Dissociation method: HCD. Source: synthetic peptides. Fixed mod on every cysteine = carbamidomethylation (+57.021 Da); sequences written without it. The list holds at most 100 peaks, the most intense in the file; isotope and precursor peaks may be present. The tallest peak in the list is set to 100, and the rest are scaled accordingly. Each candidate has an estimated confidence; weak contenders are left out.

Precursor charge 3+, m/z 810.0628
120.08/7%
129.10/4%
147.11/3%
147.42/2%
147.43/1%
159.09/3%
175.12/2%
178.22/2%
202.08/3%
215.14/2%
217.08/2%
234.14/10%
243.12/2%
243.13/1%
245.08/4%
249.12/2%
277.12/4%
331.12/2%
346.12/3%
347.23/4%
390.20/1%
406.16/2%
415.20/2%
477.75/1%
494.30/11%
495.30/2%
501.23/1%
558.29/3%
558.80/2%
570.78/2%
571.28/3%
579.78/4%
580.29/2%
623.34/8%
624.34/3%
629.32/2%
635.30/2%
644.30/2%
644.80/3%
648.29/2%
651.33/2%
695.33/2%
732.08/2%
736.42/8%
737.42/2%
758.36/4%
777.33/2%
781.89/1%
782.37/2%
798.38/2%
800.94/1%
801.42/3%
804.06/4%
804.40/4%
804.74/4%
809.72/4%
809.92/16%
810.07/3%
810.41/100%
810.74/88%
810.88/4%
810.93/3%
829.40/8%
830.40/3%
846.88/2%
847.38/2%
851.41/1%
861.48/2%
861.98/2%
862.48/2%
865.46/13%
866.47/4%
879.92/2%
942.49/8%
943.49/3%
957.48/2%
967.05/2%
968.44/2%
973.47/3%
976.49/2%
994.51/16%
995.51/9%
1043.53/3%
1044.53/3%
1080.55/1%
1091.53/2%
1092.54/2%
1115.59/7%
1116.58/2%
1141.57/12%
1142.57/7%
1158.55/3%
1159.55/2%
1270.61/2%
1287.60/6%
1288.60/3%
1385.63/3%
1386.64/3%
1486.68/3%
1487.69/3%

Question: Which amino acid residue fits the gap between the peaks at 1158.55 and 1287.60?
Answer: A gap of 129.05 fits glutamate (E), residue mass 129.04.

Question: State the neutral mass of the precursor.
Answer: With 1.00728 as the proton mass, (m/z − 1.00728) × 3 = 2427.167 Da.

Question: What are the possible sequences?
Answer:
1) SNEGKLEALTDEFEELEFLSK (confidence 99%)

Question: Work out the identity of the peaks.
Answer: 994.51 [y8], 865.46 [y7], 1141.57 [y9], 494.30 [y4], 234.14 [y2], 995.51 [y8 iso1], 623.34 [y5], 942.49 [b9], 829.40 [b8], 736.42 [y6], 120.08 [imm(F)], 1142.57 [y9 iso1], 1287.60 [b12], 129.10 [y1-H2O], 758.36 [b7], 277.12 [internal-EF], 245.08 [internal-DE], 804.40 [p-H2O+++ iso1], 579.78 [b11++], 347.23 [y3], 866.47 [y7 iso1], 804.74 [p-H2O+++ iso2], 804.06 [p-H2O+++], 1043.53 [b10], 644.80 [b12++ iso1], 943.49 [b9 iso1], 1288.60 [b12 iso1], 1386.64 [y11 iso1], 346.12 [internal-TDE], 1486.68 [y12], 147.11 [y1], 1158.55 [b11], 624.34 [y5 iso1], 571.28 [y9++], 1044.53 [b10 iso1], 830.40 [b8 iso1], 202.08 [b2], 1385.63 [y11], 1487.69 [y12 iso1], 217.08 [internal-TD], 1270.61 [y10], 737.42 [y6 iso1], 644.30 [b12++], 846.88 [b15++], 629.32 [b6], 976.49 [y8-H2O], 570.78 [b11-H2O++], 406.16 [internal-EFE], 782.37 [b14++], 495.30 [y4 iso1], 331.12 [b3], 1159.55 [b11 iso1], 635.30 [b12-H2O++], 580.29 [b11++ iso1], 847.38 [b15++ iso1], 249.12 [internal-EF-CO], 215.14 [internal-LT], 415.20 [b8++], 243.13 [internal-LE], 390.20 [internal-LEF]